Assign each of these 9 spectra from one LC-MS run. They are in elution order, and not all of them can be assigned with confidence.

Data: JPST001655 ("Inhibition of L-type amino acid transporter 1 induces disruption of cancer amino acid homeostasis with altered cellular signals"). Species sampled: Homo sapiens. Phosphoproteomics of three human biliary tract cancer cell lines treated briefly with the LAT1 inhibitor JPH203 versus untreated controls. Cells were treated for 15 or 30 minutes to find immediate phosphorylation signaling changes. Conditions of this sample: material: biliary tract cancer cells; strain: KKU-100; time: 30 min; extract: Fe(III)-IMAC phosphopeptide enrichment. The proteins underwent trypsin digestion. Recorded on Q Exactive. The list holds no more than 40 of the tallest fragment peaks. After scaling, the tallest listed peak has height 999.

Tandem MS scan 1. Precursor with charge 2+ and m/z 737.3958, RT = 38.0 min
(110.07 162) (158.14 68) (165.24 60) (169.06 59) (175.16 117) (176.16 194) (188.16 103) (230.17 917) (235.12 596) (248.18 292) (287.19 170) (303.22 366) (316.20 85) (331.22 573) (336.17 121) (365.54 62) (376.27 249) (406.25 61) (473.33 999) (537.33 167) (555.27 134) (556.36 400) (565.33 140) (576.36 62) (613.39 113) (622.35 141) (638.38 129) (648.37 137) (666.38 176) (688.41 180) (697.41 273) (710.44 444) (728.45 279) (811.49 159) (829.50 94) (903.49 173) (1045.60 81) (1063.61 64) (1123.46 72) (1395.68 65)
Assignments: {"110.07": "H immonium", "230.17": "tag ion", "235.12": "internal PH", "303.22": "a1", "331.22": "b1", "336.17": "internal PHT", "376.27": "y1", "406.25": "y6-H3PO4(2+)", "473.33": "y2", "537.33": "a3", "556.36": "y3-H3PO4", "565.33": "b3", "613.39": "y4-H3PO4", "638.38": "a4", "648.37": "b4-H2O", "666.38": "b4", "688.41": "parent-H3PO4(2+)", "710.44": "y5-H3PO4", "811.49": "y6-H3PO4", "903.49": "b7-H3PO4", "1045.60": "y8-H3PO4"}
Proposed peptide: [TMT6plex]-TPHTPGT[Phospho]PK[TMT6plex]
Reliability: almost certain, 98%
Intensity explained: 73%
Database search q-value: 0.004

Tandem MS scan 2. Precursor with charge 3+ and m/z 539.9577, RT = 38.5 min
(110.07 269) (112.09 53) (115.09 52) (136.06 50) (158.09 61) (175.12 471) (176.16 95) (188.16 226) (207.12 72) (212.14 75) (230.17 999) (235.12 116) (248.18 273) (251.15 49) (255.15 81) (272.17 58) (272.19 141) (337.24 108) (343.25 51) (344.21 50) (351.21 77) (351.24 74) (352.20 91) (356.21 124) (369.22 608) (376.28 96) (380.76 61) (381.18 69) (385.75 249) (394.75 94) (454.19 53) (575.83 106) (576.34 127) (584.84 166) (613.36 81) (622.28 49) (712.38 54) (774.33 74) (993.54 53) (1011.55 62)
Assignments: none
Proposed peptide: unknown

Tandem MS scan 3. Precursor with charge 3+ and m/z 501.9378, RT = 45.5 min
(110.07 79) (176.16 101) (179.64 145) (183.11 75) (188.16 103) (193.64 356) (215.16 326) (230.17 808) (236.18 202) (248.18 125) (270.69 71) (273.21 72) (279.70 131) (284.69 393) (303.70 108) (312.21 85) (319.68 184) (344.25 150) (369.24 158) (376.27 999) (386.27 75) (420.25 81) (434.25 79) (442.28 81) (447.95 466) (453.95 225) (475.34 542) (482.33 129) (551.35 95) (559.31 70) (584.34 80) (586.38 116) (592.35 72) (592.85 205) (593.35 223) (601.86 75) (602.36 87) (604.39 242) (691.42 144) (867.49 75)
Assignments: {"193.64": "b1(2+)", "230.17": "tag ion", "284.69": "b3-H3PO4(2+)", "376.27": "y1", "386.27": "b1", "475.34": "y2", "482.33": "b2-NH3", "586.38": "y3-H2O", "604.39": "y3", "691.42": "y4"}
Proposed peptide: [TMT6plex]-RLS[Phospho]M[Oxidation]SEVK[TMT6plex]
Reliability: almost certain, 99%
Intensity explained: 49%
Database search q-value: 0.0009

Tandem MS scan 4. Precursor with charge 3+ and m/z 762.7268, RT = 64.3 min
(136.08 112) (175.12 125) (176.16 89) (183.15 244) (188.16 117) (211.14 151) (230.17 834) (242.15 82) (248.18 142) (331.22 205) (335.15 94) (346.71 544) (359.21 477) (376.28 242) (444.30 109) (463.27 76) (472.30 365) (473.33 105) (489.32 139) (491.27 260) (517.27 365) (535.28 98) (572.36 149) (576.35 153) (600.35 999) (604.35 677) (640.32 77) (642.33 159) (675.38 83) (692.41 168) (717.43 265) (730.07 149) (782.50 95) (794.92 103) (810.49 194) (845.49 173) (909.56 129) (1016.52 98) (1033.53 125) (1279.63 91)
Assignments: {"136.08": "Y immonium", "183.15": "internal PI-CO", "211.14": "internal PI", "230.17": "tag ion", "242.15": "internal LQ", "331.22": "a1", "346.71": "y3(2+)", "359.21": "b1", "376.28": "y1", "444.30": "a2", "472.30": "b2", "517.27": "y6(2+)", "572.36": "a3", "600.35": "b3", "640.32": "y8-H3PO4(2+)", "675.38": "y3-NH3", "692.41": "y3", "730.07": "parent-H3PO4(3+)", "782.50": "a5", "794.92": "y11-H3PO4(2+)", "810.49": "b5", "909.56": "b6", "1033.53": "y6", "1279.63": "y8-H3PO4"}
Proposed peptide: [TMT6plex]-ELQPIVYT[Phospho]PEDC[Carbamidomethyl]RK[TMT6plex]
Reliability: almost certain, 99%
Intensity explained: 69%
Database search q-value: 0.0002

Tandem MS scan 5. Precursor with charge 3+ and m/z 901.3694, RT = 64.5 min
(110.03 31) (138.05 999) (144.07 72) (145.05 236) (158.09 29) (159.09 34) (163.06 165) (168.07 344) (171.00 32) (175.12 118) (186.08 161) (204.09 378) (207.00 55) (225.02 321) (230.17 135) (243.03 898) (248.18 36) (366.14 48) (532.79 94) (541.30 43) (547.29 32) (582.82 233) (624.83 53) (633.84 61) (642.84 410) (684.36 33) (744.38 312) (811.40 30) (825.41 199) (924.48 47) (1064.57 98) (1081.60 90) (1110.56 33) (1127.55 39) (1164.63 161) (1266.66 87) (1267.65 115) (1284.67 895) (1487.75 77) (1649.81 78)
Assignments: {"158.09": "y1-NH3", "175.12": "y1", "230.17": "tag ion", "1487.75": "b11"}
Proposed peptide: [TMT6plex]-IGDPQLVIC[Carbamidomethyl]M[Oxidation]DC[Carbamidomethyl]S[Phospho]ADT[Phospho]MTNR
Reliability: less likely, 15%
Competing matches: [TMT6plex]-IGDPQLVIC[Carbamidomethyl]M[Oxidation]DC[Carbamidomethyl]SADT[Phospho]MT[Phospho]NR - less likely, 15%; [TMT6plex]-IGDPQLVIC[Carbamidomethyl]M[Oxidation]DC[Carbamidomethyl]S[Phospho]ADTMT[Phospho]NR - less likely, 10%
Positional isomers that this scan does not fully resolve.

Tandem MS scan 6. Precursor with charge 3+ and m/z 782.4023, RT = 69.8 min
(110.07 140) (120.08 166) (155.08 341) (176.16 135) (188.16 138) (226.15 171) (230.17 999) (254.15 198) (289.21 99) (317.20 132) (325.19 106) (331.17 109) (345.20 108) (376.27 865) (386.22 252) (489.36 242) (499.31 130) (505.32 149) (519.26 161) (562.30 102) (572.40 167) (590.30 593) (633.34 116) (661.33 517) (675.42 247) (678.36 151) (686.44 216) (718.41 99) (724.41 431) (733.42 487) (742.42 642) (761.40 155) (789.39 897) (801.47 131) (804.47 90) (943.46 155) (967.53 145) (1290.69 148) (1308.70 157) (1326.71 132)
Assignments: {"120.08": "F immonium", "155.08": "internal PG", "230.17": "tag ion", "254.15": "internal PGV", "317.20": "a1", "325.19": "internal PGVA", "345.20": "b1", "376.27": "y1", "489.36": "y2", "519.26": "b3", "562.30": "a4", "572.40": "y3-H3PO4", "590.30": "b4", "633.34": "a5", "661.33": "b5", "686.44": "y4-H3PO4", "761.40": "a6", "789.39": "b6", "801.47": "y5-H3PO4", "943.46": "b8"}
Proposed peptide: [TMT6plex]-DSSAAQPGVAFSVDNT[Phospho]IK[TMT6plex]
Reliability: highly likely, 90%
Intensity explained: 61%

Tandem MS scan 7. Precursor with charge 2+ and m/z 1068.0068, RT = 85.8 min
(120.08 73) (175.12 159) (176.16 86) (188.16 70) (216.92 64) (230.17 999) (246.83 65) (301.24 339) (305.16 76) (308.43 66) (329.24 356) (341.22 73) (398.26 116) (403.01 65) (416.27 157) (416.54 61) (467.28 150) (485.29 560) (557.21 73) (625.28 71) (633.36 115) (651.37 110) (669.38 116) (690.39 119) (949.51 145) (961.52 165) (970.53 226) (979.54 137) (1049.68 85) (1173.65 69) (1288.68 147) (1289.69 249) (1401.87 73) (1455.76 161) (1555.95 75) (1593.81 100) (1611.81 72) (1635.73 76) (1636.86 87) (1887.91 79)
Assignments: {"120.08": "F immonium", "175.12": "y1", "230.17": "tag ion", "301.24": "a1", "305.16": "y2-NH3", "329.24": "b1", "398.26": "b2-H2O", "416.27": "b2", "485.29": "b3-H3PO4", "690.39": "y6", "949.51": "y9", "1288.68": "y12"}
Proposed peptide: [TMT6plex]-VSS[Phospho]PS[Phospho]PELGTTPASIFR
Reliability: highly likely, 85%
Intensity explained: 53%
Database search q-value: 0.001

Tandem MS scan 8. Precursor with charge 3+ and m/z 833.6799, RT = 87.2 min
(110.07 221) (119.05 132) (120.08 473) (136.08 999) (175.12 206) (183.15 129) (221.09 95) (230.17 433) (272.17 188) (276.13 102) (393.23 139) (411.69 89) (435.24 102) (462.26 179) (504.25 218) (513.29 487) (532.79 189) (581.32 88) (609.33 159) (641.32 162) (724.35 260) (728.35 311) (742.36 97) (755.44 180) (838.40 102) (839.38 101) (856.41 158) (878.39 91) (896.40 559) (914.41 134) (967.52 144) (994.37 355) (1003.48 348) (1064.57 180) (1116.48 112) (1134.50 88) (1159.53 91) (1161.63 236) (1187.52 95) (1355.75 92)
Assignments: {"110.07": "H immonium", "120.08": "F immonium", "136.08": "Y immonium", "175.12": "y1", "221.09": "internal YG", "230.17": "tag ion", "272.17": "y2", "276.13": "internal FQ", "393.23": "b1", "435.24": "y3", "462.26": "b2-H3PO4", "504.25": "y4-H3PO4", "609.33": "b3-H3PO4", "641.32": "y5-H3PO4", "724.35": "b4-H3PO4", "728.35": "y6-H3PO4", "856.41": "y7-H3PO4", "896.40": "b6-H3PO4", "994.37": "b6", "1003.48": "y8-H3PO4", "1116.48": "b8-H3PO4", "1187.52": "b9-H3PO4"}
Proposed peptide: [TMT6plex]-YS[Phospho]FDGDYGALFQSHS[Phospho]YPR
Reliability: almost certain, 99%
Intensity explained: 69%

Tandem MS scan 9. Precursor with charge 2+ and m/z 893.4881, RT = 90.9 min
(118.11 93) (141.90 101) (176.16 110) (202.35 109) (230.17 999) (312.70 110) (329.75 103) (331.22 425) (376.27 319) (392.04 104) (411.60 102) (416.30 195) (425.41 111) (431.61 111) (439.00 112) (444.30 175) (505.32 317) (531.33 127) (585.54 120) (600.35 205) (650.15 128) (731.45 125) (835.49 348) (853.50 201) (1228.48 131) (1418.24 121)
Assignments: {"230.17": "tag ion", "331.22": "b1", "376.27": "y1", "416.30": "a2", "444.30": "b2", "505.32": "y2", "531.33": "b3", "600.35": "b4-H3PO4"}
Proposed peptide: [TMT6plex]-TISS[Phospho]LEEIVEK[TMT6plex]
Reliability: almost certain, 98%
Intensity explained: 54%
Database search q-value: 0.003